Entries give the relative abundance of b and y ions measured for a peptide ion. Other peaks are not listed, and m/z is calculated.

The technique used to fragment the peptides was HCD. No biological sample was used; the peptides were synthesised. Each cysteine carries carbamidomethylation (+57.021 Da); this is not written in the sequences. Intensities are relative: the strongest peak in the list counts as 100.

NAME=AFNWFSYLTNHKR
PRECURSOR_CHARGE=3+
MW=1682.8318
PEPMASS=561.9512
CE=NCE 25
1. 175.119;1 <y1+>
2. 219.113;17 <b2+>
3. 333.156;7 <b3+>
4. 466.259;2 <y7++>
5. 509.775;13 <y8++>
6. 519.235;3 <b4+>
7. 583.309;40 <y9++>
8. 655.363;4 <y5+>
9. 676.349;37 <y10++>
10. 733.370;100 <y11++>
11. 768.448;2 <y6+>
12. 806.905;5 <y12++>
13. 1018.543;3 <y8+>
14. 1165.611;3 <y9+>

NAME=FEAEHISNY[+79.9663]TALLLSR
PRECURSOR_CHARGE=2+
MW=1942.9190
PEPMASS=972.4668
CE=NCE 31
1. 175.119;7 <y1+>
2. 262.151;12 <y2+>
3. 277.118;10 <b2+>
4. 348.155;7 <b3+>
5. 375.235;15 <y3+>
6. 477.198;2 <b4+>
7. 488.319;16 <y4+>
8. 601.403;5 <y5+>
9. 614.257;43 <b5+>
10. 672.440;5 <y6+>
11. 727.341;35 <b6+>
12. 734.371;46 <y12++>
13. 773.488;9 <y7+>
14. 798.893;6 <y13++>
15. 814.373;7 <b7+>
16. 834.411;16 <y14++>
17. 898.933;2 <y15++>
18. 928.416;1 <b8+>
19. 1016.518;9 <y8+>
20. 1130.561;14 <y9+>
21. 1171.446;2 <b9+>
22. 1217.593;100 <y10+>
23. 1330.677;41 <y11+>
24. 1343.530;4 <b11+>
25. 1456.614;6 <b12+>
26. 1467.736;9 <y12+>
27. 1569.698;4 <b13+>

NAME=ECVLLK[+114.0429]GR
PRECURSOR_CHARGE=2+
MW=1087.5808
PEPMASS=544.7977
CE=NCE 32
1. 175.119;11 <y1+>
2. 232.140;23 <y2+>
3. 290.081;33 <b2+>
4. 294.185;2 <y4++>
5. 350.727;3 <y5++>
6. 389.149;14 <b3+>
7. 474.278;54 <y3+>
8. 480.276;3 <y7++>
9. 502.233;3 <b4+>
10. 587.362;82 <y4+>
11. 700.446;100 <y5+>
12. 799.515;64 <y6+>
13. 959.545;3 <y7+>